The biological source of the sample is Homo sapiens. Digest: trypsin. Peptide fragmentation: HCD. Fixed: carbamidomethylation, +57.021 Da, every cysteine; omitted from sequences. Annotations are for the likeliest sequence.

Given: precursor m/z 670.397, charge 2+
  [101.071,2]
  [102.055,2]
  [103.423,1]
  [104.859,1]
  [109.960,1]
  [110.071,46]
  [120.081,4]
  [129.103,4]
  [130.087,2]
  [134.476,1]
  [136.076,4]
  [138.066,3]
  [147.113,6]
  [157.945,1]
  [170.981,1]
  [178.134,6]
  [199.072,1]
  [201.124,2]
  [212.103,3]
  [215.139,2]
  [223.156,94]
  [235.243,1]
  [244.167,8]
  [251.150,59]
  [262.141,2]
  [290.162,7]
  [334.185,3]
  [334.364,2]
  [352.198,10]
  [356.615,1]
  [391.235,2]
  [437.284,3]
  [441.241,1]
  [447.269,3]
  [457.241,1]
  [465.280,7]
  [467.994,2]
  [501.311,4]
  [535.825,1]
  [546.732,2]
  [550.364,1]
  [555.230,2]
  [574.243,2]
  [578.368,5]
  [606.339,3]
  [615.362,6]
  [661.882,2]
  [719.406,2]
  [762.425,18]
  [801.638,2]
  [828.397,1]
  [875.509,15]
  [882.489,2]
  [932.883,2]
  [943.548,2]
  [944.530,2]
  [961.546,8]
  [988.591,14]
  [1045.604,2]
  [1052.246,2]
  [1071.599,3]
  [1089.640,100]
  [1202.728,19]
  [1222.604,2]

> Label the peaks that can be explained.
1089.640  y9
223.156  a2
251.150  b2
110.071  Imm-H
1202.728  y10
762.425  y6
875.509  y7
988.591  y8
352.198  b3
465.280  b4
615.362  y5
147.113  y1
578.368  b5
129.103  y1-H2O
120.081  Imm-F
501.311  y4
212.103  internal-NP
447.269  b4-H2O
437.284  a4
334.185  b3-H2O
130.087  y1-NH3
215.139  internal-IT
661.882  parent-NH3 2+

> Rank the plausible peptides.
HITLIFNPTRK, 99%